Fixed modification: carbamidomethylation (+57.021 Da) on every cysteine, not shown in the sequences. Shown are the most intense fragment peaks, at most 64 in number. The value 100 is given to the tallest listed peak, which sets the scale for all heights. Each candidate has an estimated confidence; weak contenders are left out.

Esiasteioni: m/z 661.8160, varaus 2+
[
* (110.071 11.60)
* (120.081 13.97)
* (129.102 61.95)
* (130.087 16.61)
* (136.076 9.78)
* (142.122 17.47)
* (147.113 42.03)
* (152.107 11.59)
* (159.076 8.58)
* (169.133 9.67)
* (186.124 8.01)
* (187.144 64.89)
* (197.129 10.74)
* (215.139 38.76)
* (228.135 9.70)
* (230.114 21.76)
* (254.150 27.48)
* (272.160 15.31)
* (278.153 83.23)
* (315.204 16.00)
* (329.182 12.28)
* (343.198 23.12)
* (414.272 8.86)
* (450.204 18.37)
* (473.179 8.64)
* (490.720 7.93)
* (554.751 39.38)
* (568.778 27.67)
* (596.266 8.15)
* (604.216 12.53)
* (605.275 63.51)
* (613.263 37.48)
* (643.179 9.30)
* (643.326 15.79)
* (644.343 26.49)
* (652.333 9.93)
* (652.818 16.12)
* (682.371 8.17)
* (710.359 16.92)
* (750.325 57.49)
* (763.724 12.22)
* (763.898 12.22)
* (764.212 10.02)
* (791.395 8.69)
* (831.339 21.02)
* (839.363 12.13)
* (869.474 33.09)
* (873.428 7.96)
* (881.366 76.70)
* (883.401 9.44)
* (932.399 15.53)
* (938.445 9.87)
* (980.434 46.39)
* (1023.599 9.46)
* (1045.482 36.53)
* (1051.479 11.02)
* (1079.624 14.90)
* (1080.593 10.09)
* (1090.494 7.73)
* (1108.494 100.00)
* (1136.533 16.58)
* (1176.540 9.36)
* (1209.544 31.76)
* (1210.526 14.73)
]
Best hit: LTGAVMHYGN(deam)MK
Confidence in the match: 99%
Formula: C57H91N15O17S2 | Calculated monoisotopic mass: 1321.6159 Da | Precursor mass error: +1.2 ppm | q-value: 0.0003 | Measured neutral mass: 1321.617 Da | Order taken from the database: G9-N10
Peaks accounted for: 110.071 -> immonium H | 129.102 -> y1-H2O | 130.087 -> y1-NH3 | 136.076 -> immonium Y | 147.113 -> y1 | 159.076 -> int(TG) | 187.144 -> a2 | 197.129 -> b2-H2O | 215.139 -> b2 | 228.135 -> int(GAV) | 230.114 -> int(TGA) | 254.150 -> b3-H2O | 272.160 -> b3 | 278.153 -> y2 | 315.204 -> a4 | 329.182 -> int(TGAV) | 343.198 -> b4 | 450.204 -> y4 | 473.179 -> int(HYGN(deam)) | 490.720 -> y8(2+) | 554.751 -> y10(2+) | 596.266 -> y11-H2O(2+) | 605.275 -> y11(2+) | 613.263 -> y5 | 652.818 -> prec-H2O(2+) | 750.325 -> y6 | 873.428 -> b8 | 881.366 -> y7 | 980.434 -> y8 | 1045.482 -> b10 | 1051.479 -> y9 | 1108.494 -> y10 | 1209.544 -> y11

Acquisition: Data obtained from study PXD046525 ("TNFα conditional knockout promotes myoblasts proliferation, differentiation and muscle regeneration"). The sample material stems from Mus musculus. Sample details: material: primary myoblasts; genotype: floxed control (Tnf flox); time: 2 days differentiation; extract: nuclear protein fraction. Digest: trypsin. The instrument in this experiment was Orbitrap Exploris 480; ions were fragmented by HCD.